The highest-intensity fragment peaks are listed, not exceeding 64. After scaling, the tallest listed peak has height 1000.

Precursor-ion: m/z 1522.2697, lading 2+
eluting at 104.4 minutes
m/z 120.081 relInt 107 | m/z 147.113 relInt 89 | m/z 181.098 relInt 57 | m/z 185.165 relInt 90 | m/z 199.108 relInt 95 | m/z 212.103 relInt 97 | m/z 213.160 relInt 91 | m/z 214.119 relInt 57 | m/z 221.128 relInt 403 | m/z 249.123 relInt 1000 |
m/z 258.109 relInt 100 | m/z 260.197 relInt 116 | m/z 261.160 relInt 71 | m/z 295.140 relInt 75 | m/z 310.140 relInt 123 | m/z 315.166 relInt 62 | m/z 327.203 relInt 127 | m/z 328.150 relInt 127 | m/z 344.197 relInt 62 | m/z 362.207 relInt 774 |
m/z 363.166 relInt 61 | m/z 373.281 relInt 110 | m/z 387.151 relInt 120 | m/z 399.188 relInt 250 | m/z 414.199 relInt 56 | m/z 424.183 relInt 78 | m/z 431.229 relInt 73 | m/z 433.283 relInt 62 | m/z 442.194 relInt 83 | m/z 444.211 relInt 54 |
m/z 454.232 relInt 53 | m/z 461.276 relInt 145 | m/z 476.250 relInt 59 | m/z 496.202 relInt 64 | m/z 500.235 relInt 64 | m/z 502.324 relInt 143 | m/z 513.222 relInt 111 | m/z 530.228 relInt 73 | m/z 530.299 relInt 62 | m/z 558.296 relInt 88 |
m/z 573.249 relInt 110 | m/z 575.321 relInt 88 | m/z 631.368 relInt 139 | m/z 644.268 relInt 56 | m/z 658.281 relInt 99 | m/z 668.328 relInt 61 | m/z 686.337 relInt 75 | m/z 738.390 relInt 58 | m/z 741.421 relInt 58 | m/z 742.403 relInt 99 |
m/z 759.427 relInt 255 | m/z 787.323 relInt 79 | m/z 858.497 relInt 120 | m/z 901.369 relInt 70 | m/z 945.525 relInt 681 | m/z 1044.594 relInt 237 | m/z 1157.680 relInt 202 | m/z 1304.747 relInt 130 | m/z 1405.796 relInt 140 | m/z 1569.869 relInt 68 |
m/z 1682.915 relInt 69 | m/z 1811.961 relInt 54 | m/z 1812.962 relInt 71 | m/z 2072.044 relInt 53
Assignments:
immonium F	120.081
y1	147.113
int PT-H2O	181.098
int LV-CO	185.165
int PT	199.108
int NP	212.103
int LV	213.160
int VN	214.119
a2	221.128
b2	249.123
int QE	258.109
y2	260.197
int FL	261.160
int PTE-H2O	310.140
int SVQ	315.166
int LVN	327.203
int PTE	328.150
b3-H2O	344.197
b3	362.207
y3	373.281
int QEE	387.151
int PTEA	399.188
a4	433.283
int NPTE	442.194
int SVQE	444.211
b4	461.276
int QEEI	500.235
y4	502.324
int PTEAM	530.228
b5-NH3	558.296
b5	575.321
y5	631.368
y6-H2O	741.421
y6-NH3	742.403
y6	759.427
y7	858.497
y8	945.525
y9	1044.594
y10	1157.680
y11	1304.747
y12	1405.796
y14	1682.915
Possible identities:
- TFLVNPTEAMQENYTFLVSVQEEILK [high, 99%]
Modified residues: none; Calculated mass: 3042.5260 Da; Matched intensity: 82%; Bonds covered: 17 of 25; Organism: Drosophila melanogaster

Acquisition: Taxon: Drosophila melanogaster. Digestion was done with trypsin. Acquisition details: instrument Q Exactive, fragmentation HCD.